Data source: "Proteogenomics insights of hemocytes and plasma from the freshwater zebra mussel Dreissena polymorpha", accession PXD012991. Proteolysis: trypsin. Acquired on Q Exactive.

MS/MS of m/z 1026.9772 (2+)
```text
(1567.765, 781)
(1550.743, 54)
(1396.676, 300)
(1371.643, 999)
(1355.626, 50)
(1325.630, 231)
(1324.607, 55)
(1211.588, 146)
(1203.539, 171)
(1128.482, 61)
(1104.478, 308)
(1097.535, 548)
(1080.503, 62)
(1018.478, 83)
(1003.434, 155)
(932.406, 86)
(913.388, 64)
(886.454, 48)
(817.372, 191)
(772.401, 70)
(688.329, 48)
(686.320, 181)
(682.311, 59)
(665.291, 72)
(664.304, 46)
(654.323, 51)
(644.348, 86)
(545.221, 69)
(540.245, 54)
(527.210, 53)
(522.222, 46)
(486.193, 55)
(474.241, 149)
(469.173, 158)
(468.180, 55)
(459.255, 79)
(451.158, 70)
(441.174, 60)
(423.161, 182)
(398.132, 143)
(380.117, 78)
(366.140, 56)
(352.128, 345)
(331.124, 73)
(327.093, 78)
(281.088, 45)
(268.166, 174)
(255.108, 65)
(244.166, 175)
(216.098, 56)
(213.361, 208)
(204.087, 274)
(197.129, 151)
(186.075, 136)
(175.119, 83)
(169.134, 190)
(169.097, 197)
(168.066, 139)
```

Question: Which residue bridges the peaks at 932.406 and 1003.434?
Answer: The gap comes to 71.028. The residue that fits is alanine (A), residue mass 71.037.

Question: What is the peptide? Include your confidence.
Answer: GNGDAAPVPAVTADENDSQPK (0.99)

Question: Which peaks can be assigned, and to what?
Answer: 169.097 is int. AP; 169.134 is int. PV-CO; 197.129 is int. PV; 216.098 is int. SQ; 244.166 is y2; 268.166 is int. APV; 327.093 is b4-NH3; 331.124 is int. DSQ; 398.132 is b5-NH3; 459.255 is y4; 468.180 is b6-H2O; 469.173 is b6-NH3; 486.193 is b6; 654.323 is a8; 664.304 is b8-H2O; 665.291 is b8-NH3; 682.311 is b8; 686.320 is y13^2; 688.329 is y6; 817.372 is y7; 932.406 is y8; 1003.434 is y9; 1018.478 is p-NH3^2; 1104.478 is y10; 1203.539 is y11; 1371.643 is y13; 1550.743 is y15-NH3; 1567.765 is y15

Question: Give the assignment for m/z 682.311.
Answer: The peak at m/z 682.311 is the ion b8, which here means the first 8 residues (GNGDAAPV), charge 1+.

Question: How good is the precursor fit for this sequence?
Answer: The calculated value is m/z 1026.9771, and the resulting error is +0.1 ppm.

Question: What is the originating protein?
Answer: EF-hand domain-containing protein (DPMN_106686, A0A9D4K5L5), residues 82 to 102.